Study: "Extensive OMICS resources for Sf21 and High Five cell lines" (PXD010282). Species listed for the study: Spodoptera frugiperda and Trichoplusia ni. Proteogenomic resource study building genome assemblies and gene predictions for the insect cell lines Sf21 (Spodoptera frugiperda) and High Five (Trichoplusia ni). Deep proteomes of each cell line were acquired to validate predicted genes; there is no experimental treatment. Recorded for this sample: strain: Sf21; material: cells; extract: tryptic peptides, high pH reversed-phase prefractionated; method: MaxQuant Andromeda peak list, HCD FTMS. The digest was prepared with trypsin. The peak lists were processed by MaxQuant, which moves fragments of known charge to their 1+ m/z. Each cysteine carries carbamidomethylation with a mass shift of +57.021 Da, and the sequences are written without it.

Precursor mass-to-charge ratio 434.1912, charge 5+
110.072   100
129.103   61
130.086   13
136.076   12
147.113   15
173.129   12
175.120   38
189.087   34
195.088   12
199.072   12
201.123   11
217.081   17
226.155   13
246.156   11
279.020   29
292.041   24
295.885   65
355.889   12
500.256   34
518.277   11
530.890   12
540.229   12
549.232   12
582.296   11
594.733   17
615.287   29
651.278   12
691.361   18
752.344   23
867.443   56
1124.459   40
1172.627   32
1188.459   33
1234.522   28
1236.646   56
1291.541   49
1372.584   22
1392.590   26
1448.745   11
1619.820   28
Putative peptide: LSEGTADTTGHESEHDSHTR
How sure: fairly confident, 90%
Calculated mass: 2165.9210 Da | Share of listed intensity explained: 35% | Bonds covered: 9 of 19 | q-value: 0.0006 | Observed mass: 2165.920 Da | Residues the ladder does not order: L1-S2, E3-T8, E12-E14, S17-T19
Fragment assignments: 110.072 H immonium; 173.129 a2; 175.120 y1; 201.123 b2; 500.256 y4; 540.229 y9-H2O++; 549.232 y9++; 615.287 y5; 752.344 y6; 1234.522 y10; 1291.541 y11; 1392.590 y12